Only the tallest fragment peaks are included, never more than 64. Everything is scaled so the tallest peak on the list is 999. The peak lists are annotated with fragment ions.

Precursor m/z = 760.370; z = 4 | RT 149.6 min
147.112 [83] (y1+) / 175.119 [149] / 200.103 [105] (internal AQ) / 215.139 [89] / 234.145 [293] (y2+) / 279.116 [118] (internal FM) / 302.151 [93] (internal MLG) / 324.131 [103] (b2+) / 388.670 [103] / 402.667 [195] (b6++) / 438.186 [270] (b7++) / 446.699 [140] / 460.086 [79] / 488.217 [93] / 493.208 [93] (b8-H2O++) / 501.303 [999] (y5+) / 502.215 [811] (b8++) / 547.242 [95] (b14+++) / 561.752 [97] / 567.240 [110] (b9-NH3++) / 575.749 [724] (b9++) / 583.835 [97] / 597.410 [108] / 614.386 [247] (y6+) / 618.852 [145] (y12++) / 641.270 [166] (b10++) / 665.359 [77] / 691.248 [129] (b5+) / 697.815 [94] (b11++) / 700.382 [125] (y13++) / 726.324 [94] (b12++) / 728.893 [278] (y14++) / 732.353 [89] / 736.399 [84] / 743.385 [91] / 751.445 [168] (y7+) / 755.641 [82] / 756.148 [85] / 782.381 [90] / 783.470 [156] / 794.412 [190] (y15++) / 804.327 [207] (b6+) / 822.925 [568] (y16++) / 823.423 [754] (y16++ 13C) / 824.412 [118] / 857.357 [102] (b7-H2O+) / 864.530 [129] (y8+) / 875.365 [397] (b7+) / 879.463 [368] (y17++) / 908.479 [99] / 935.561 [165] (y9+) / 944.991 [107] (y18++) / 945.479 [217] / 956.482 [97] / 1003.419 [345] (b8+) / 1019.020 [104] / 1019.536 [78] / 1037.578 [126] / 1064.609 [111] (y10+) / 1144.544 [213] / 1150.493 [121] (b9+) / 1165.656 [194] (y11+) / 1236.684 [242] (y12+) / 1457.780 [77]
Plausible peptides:
#1 [+57.0215]-EHHDDLAQFMLGMGYATEALHLPGISK, probability 0.45
#2 EH[+57.0215]HDDLAQFMLGMGYATEALHLPGISK, probability 0.25
#3 E[+57.0215]HHDDLAQFMLGMGYATEALHLPGISK, probability 0.05
Precursor neutral mass: 3037.451 Da

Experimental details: Organism(s): Arabidopsis thaliana. The peptides result from digestion with trypsin.